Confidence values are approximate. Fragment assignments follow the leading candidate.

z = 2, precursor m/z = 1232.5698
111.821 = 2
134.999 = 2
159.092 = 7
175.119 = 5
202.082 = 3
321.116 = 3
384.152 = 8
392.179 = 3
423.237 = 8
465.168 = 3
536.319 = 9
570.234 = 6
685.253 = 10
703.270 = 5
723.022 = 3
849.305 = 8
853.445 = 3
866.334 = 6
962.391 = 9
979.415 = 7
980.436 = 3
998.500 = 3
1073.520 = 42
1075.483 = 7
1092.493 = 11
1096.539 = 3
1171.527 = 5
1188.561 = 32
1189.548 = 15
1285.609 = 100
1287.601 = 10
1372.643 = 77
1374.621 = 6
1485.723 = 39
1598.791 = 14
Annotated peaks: 159.092 is imm W; 175.119 is y1; 202.082 is int SN; 384.152 is b4-H2O; 392.179 is int DYL; 423.237 is y3; 536.319 is y4; 570.234 is b5-H2O; 685.253 is b6-H2O; 703.270 is b6; 849.305 is b7-NH3; 853.445 is y7; 866.334 is b7; 962.391 is b8-NH3; 979.415 is b8; 998.500 is y8-H2O; 1073.520 is y9; 1075.483 is b9-NH3; 1092.493 is b9; 1171.527 is y10-NH3; 1188.561 is y10; 1285.609 is y11; 1372.643 is y12; 1485.723 is y13; 1598.791 is y14
Likeliest peptide: EASNWDYLISPN[Deamidated]GYSTEIFTR
Estimated probability: 99%
Also possible: none in contention
Modified residues: deamidation on N12
Theoretical neutral mass: 2463.1230 Da
Intensity explained: 89%
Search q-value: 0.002
Species: Bacillus subtilis
Neutral mass: 2463.125 Da
Order taken from the database: E1-D6, G13-Y14, S15-E17, F19-T20

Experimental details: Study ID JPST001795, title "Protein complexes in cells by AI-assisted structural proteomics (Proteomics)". The sample analysed here came from Bacillus subtilis subsp. subtilis str. 168. In-cell crosslinking mass spectrometry (DSSO crosslinker) and co-fractionation mass spectrometry were combined to identify protein–protein interactions in Bacillus subtilis 168. The interactions were then modelled with AlphaFold-Multimer. A whole-cell label-free proteome of untreated cells was used to estimate protein abundance. Cells lysed with lysozyme and sonication, proteins precipitated with chloroform/methanol, reduced, alkylated with acrylamide and digested with LysC/trypsin, then cleaned on C18 StageTips; 90 min reversed-phase nanoLC on a Q Exactive HF with HCD. Recorded for this sample: strain: 168. Digestion enzyme: trypsin.